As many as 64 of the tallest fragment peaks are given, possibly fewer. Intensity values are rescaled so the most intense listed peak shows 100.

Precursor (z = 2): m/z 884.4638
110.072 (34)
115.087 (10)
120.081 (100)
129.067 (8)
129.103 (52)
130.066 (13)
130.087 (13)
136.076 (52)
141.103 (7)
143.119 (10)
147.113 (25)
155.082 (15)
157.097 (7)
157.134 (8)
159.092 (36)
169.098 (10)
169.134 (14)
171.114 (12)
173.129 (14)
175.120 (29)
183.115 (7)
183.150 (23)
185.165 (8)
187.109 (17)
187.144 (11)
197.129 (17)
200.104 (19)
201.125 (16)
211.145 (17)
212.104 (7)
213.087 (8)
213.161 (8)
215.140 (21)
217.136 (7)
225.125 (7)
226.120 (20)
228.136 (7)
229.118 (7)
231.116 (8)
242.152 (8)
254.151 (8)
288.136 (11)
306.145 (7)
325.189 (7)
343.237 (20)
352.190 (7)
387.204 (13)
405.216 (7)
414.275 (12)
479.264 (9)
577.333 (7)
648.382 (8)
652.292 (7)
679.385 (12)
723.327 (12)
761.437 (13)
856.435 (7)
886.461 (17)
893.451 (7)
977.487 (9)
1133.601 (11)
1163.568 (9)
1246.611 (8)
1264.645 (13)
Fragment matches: 147.11 -> y(1) +K | 343.24 -> y(3) +PV | 414.28 -> y(4) +A | 577.33 -> y(5) +Y | 648.38 -> y(6) +A | 1133.60 -> y(10) | 1264.65 -> y(11) +M | 157.10 -> b(2) +VG | 405.22 -> b(4) +FT | 130.09 -> y(1)-NH3 | 1246.61 -> y(11)-H2O | 387.20 -> b(4)-H2O | 129.10 -> a(2) | 141.10 -> AP-CO internal | 169.10 -> AP internal | 169.13 -> PV-CO internal | 173.13 -> TV-CO internal | 183.12 -> TV-H2O internal | 197.13 -> PV internal | 201.13 -> TV internal | 231.12 -> VM internal | 288.14 -> GFT-H2O internal | 306.15 -> GFT internal | 120.08 -> Imm-F | 136.08 -> Imm-Y | 159.09 -> Imm-W
Candidates, best first:
1. VGFTVMDAWLAYAPVK (confidence 0.99)
Mods: none; Molecular formula: C85H126N18O21S; Calculated monoisotopic mass: 1766.9066 Da; Error: +3.7 ppm; Matched intensity: 52%; Cleavages seen: 9 of 15; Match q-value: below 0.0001; Precursor neutral mass: 1766.913 Da; Residues the ladder does not order: V1-G2, F3-T4, D7-L10, P14-V15

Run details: Proteins were subjected to digestion with trypsin. Fragmentation = HCD.